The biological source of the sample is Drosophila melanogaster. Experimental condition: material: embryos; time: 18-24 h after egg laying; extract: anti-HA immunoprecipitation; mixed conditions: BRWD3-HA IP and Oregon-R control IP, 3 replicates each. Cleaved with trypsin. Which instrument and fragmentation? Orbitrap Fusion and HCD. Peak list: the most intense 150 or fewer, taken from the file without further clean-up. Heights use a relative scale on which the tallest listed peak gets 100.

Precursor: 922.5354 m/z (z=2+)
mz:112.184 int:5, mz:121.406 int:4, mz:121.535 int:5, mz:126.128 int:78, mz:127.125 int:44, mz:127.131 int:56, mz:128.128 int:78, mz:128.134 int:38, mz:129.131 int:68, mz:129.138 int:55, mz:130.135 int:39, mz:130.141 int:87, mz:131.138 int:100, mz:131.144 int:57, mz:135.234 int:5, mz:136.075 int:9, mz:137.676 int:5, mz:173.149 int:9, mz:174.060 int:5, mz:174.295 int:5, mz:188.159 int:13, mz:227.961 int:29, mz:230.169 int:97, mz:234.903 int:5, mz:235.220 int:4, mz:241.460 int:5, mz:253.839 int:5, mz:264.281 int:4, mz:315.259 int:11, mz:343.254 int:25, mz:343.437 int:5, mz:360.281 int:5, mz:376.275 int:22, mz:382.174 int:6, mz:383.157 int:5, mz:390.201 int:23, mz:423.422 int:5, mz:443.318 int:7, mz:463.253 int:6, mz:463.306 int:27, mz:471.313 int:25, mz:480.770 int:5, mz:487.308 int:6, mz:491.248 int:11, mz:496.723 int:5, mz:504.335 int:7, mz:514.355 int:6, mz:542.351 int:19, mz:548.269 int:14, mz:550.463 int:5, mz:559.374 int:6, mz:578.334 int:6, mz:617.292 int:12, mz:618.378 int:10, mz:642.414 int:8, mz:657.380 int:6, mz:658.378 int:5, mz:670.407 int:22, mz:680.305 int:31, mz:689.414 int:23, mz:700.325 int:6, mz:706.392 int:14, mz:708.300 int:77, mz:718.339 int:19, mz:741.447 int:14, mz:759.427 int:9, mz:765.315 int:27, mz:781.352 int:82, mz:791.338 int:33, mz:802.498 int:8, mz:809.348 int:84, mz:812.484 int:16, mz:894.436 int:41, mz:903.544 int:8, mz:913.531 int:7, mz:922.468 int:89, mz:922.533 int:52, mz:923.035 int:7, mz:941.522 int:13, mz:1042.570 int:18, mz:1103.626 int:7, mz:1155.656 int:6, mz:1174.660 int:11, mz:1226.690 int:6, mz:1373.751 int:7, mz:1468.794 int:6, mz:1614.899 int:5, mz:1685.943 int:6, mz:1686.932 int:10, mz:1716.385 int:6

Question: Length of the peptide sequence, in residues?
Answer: It contains 13 residues.

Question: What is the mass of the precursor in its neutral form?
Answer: 1843.056 Da = 2 × (m/z − 1.00728).

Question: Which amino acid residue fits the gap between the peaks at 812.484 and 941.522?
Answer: That is a gap of 129.038, so it matches glutamate (E) (residue mass 129.043).

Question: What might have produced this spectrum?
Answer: (tmt)-LQAQAAETIANQK(tmt)
Assignment confidence: secure, 99%
Also possible: none close

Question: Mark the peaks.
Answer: y1 at 376.275, y2 at 504.335, y3 at 618.378, y4 at 689.414, y5 at 802.498, y6 at 903.544, y8 at 1103.626, y9 at 1174.660, y11 at 1373.751, b1 at 343.254, b2 at 471.313, b3 at 542.351, b4 at 670.407, b5 at 741.447, b6 at 812.484, b7 at 941.522, b8 at 1042.570, b9 at 1155.656, b10 at 1226.690, b12 at 1468.794, y2-NH3 at 487.308, a1 at 315.259, a2 at 443.318, a3 at 514.355, a4 at 642.414, prec-H2O 2+ at 913.531, prec 2+ at 922.533, tag ion at 230.169, reporter at 126.128, reporter at 127.125, reporter at 127.131, reporter at 128.128, reporter at 128.134, reporter at 129.131, reporter at 129.138, reporter at 130.135, reporter at 130.141, reporter at 131.138, reporter at 131.144, prec 2+ M+1 at 923.035

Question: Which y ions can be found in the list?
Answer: y1, y2, y3, y4, y5, y6, y8, y9 and y11.

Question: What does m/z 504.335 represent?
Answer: The m/z 504.335 peak is y2, meaning the last 2 residues (QK), charge 1+.

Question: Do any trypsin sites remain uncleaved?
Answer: The peptide contains none.